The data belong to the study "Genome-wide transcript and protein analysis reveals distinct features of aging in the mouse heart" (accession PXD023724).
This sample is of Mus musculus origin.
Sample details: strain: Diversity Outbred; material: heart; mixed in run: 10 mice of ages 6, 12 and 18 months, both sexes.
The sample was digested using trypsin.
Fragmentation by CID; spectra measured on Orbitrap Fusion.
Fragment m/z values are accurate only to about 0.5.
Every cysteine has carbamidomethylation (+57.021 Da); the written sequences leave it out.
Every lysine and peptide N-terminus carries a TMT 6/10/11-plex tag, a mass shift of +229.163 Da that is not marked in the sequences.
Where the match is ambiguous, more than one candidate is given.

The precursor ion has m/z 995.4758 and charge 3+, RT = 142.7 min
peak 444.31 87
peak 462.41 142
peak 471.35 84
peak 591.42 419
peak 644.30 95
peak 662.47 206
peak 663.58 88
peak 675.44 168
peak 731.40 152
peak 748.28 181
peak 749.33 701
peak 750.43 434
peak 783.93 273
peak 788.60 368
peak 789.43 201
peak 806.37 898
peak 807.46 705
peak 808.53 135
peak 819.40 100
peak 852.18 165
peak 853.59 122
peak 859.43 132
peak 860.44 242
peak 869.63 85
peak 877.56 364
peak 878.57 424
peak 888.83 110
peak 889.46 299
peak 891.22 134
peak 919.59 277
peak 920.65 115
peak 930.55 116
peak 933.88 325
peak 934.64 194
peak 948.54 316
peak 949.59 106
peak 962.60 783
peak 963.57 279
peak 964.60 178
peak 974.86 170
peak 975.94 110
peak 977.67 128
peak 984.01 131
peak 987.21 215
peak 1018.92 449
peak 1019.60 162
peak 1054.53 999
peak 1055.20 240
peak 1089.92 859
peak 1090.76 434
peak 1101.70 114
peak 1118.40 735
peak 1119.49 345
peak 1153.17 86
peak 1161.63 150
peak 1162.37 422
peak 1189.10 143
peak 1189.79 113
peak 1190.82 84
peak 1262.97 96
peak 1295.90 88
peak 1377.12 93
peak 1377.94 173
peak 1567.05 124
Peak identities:
| m/z | ion |
|---|---|
| 444.31 | y(4)-H2O |
| 462.41 | y(4) |
| 591.42 | y(5) |
| 644.30 | y(6)-H2O |
| 662.47 | y(6) |
| 663.58 | y(6) iso1 |
| 731.40 | y(7)-H2O |
| 749.33 | y(7) |
| 750.43 | y(7) iso1 |
| 806.37 | y(8) |
| 859.43 | y(9)-H2O |
| 860.44 | y(9)-NH3 |
| 877.56 | y(9) |
| 889.46 | b(15)-H2O^2+ |
| 930.55 | y(10)-H2O |
| 933.88 | b(16)^2+ |
| 948.54 | y(10) |
| 949.59 | y(10) iso1 |
| 962.60 | b(17)^2+ |
| 1018.92 | b(18)^2+ |
| 1054.53 | b(19)^2+ |
| 1089.92 | b(20)^2+ |
| 1118.40 | y(12) or b(21)^2+ |
| 1153.17 | b(22)-H2O^2+ |
| 1162.37 | b(22)^2+ |
| 1189.79 | y(13) |
| 1190.82 | y(13) iso1 |
| 1377.12 | b(26)^2+ |
Ranking: {"SFPN[Deamidated]PFPDYEAAASAAGLAAGSAEETGR": 0.30, "another sequence or form": 0.70}